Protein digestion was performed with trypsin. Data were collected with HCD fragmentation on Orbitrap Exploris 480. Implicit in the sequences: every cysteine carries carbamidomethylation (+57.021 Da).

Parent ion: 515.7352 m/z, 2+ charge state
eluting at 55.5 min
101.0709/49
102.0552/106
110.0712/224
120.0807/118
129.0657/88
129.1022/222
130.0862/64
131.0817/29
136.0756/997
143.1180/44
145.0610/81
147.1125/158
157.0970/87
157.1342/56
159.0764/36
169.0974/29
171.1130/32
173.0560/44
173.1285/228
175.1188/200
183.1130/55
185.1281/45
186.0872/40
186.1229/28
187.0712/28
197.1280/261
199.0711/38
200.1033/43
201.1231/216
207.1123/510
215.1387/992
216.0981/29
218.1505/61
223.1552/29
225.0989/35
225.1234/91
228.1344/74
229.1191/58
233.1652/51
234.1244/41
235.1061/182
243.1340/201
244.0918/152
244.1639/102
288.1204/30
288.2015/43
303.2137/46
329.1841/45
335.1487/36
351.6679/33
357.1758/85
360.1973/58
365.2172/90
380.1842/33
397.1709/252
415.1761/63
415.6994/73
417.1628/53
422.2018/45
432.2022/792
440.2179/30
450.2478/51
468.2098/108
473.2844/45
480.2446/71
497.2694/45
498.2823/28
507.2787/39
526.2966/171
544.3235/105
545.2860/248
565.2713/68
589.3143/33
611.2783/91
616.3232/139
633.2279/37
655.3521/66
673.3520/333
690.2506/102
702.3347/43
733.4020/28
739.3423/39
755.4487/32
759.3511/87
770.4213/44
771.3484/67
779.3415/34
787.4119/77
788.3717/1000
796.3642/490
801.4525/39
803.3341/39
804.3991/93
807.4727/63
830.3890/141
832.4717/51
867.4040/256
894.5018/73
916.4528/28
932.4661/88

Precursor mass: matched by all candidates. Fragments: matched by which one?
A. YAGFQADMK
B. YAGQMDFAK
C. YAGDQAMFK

It is B, YAGQMDFAK.

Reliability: near certain
Peak annotations: imm(Q) 101.0709, imm(F) 120.0807, y1-H2O 129.1022, y1-NH3 130.0862, imm(Y) 136.0756, y1 147.1125, y2-NH3 201.1231, a2 207.1123, y2 218.1505, b2 235.1061, y3 365.2172, y4 480.2446, y5 611.2783, y6 739.3423, y7-NH3 779.3415, y7 796.3642, y8 867.4040
Apparently also in the isolation window: VGAMEAIANR, 2+, precursor 516.27. Ions: b2 157.0970, y1 175.1188, b3 228.1344, y3 360.1973, y4 473.2844, y7 804.3991, y9 932.4661